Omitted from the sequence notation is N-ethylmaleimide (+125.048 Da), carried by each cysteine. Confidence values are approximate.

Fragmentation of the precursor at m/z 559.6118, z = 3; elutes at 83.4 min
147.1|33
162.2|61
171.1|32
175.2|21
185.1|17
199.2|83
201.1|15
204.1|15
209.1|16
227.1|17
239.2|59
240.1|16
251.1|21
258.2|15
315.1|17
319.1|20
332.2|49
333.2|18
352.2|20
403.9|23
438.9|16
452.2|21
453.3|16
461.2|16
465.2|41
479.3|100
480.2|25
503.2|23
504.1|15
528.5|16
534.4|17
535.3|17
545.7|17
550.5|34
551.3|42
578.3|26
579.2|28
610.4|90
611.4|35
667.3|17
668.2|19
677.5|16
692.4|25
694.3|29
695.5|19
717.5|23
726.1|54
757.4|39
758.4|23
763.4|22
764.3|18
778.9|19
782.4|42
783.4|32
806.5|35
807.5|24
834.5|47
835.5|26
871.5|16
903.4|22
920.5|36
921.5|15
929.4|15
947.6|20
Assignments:
- 147.1: y1
- 199.2: a2
- 209.1: b2-H2O
- 227.1: b2
- 332.2: y3
- 403.9: b7^2+
- 461.2: y4-H2O or b8^2+
- 465.2: b4
- 479.3: y4
- 480.2: y4 isotope
- 534.4: b9^2+
- 550.5: y9^2+
- 578.3: b5
- 610.4: y5
- 611.4: y5 isotope
- 692.4: b6
- 726.1: y12^2+
- 757.4: y6
- 758.4: y6 isotope
- 782.4: y13^2+
- 806.5: b7
- 871.5: y7
- 920.5: b8
- 921.5: b8 isotope
ID: (+42.01)-AITHLNNNFMFGQK, likely, 70%
Precursor neutral mass: 1675.814 Da

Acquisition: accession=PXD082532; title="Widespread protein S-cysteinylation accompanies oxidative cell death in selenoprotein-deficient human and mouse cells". Species in the dataset: Homo sapiens and Mus musculus. Conditions of this sample: extract: in-gel tryptic digest. Proteins were proteolysed with trypsin. Instrument: Orbitrap Fusion Lumos, HCD. Fragment tolerance: 0.5 m/z.